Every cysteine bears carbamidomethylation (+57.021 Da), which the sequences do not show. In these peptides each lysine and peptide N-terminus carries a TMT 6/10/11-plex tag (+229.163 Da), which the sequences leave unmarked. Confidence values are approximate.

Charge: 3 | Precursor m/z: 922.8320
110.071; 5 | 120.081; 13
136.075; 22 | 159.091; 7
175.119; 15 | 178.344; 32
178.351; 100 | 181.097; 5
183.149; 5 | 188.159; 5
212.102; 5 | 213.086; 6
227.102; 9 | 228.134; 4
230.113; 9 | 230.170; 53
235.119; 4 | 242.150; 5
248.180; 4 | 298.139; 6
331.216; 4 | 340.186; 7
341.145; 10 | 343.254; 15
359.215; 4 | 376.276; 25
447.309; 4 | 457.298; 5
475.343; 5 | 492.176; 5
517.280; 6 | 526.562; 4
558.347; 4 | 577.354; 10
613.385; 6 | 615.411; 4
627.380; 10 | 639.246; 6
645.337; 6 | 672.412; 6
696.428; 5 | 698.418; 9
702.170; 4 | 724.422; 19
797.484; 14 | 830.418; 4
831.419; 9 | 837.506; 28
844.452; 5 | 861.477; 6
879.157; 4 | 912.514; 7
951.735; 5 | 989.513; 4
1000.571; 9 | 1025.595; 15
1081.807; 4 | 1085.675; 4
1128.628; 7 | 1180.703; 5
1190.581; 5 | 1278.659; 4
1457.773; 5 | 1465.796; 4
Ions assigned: y(1) +R at 175.119; y(5) at 627.380; y(6) +A at 698.418; y(7) +V at 797.484; y(8) +D at 912.514; y(9) +I at 1025.595; b(1) +L at 343.254; b(3) +FS at 577.354; b(4) +F at 724.422; b(5) +L at 837.506; b(6) +Y at 1000.571; b(7) +Q at 1128.628; a(4) at 696.428; int(APE) at 298.139; int(PEL) at 340.186; int(PDQ) at 341.145; immonium F at 120.081; immonium Y at 136.075; cleaved tag at 230.170
Top candidate: LFSFLYQSSPDQVIDVAPELLR (0.99)
Elemental formula: C126[13C]4H201N28[15N]O37; Monoisotopic mass: 2765.4843 Da; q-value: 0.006; Protein match: Importin-4 (IPO4, Q8TEX9); Protein positions: 1004-1025; Protein's organism: Homo sapiens; Neutral mass: 2765.474 Da

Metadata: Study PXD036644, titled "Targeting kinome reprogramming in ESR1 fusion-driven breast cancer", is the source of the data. The study covers Homo sapiens and Mus musculus. Proteolysis: trypsin. Mass spectrometer LTQ Orbitrap, fragmentation HCD.